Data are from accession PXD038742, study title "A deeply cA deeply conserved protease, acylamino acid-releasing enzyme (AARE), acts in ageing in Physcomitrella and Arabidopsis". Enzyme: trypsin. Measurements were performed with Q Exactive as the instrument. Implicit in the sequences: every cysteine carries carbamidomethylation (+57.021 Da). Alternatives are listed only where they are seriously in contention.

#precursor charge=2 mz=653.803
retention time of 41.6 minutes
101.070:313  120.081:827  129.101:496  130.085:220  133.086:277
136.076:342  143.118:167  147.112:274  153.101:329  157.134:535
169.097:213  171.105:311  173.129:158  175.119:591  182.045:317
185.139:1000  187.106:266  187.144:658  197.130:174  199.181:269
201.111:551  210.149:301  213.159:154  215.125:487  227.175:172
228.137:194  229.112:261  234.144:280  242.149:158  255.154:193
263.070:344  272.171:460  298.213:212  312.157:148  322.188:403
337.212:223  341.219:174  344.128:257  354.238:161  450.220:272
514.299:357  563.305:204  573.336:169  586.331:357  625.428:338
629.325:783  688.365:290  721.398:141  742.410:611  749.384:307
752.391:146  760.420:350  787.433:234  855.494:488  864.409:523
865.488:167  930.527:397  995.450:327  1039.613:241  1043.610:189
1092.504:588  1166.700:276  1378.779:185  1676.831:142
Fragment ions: y(1) 147.112 | y(2) 234.144 | y(4) 450.220 | y(5) 563.305 | y(6) 749.384 | y(7) 864.409 | y(8) 995.450 | y(9) 1092.504 | b(3) 312.157 | y(1)-H2O 129.101 | y(1)-NH3 130.085 | a(2) 187.106
Interpretation: VDPMDWISESK, 99%
Modifications: none
Formula: C57H87N13O20S
Backbone bonds with an ion: 8 of 10
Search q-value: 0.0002
Source protein: Replication protein A subunit (LOC112276003, A0A2K1IJN9)
Residues: 678-688
Order not fixed by the main ion series: V1-D2, S8-E9